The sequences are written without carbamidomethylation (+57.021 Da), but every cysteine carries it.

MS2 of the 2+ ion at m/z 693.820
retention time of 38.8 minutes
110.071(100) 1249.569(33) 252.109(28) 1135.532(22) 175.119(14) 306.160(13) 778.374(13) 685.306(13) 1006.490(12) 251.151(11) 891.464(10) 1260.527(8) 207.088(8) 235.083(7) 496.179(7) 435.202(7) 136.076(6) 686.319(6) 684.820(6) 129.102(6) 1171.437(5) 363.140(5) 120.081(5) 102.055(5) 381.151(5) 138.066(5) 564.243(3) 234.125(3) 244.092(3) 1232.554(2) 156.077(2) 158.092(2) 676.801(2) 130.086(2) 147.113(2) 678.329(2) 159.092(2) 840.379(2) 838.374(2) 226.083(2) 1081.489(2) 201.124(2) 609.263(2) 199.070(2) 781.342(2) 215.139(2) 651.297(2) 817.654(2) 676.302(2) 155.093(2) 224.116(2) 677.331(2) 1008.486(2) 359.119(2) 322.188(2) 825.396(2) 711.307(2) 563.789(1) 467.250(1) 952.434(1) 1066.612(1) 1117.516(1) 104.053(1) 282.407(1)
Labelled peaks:
175.12: y1 +R
306.16: y2 +M
435.20: y3 +E
564.24: y4 +E
677.33: y5 +L
778.37: y6 +T
891.46: y7 +I
1006.49: y8 +D
1135.53: y9 +E
1249.57: y10 +N
252.11: b2 +HN
381.15: b3 +E
496.18: b4 +D
609.26: b5 +I
952.43: b8 +TLE
1081.49: b9 +E
158.09: y1-NH3
1117.52: y9-H2O
1232.55: y10-NH3
235.08: b2-NH3
363.14: b3-H2O
224.12: a2
684.82: precursor-H2O^2
685.31: precursor-NH3^2
215.14: int IT
226.08: int NE-H2O
244.09: int NE
359.12: int NED
102.06: immonium E
104.05: immonium M
110.07: immonium H
Leading candidate: HNEDITLEEMR, 0.99
PTMs: none; Molecular formula: C56H91N17O22S; Bond coverage: 10 of 10; Taxon: Homo sapiens; Neutral mass: 1385.625 Da

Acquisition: The sample was obtained from Homo sapiens. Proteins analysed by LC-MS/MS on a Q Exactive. Experimental condition: method: Q Exactive, LC-MS/MS. Fragmentation: HCD.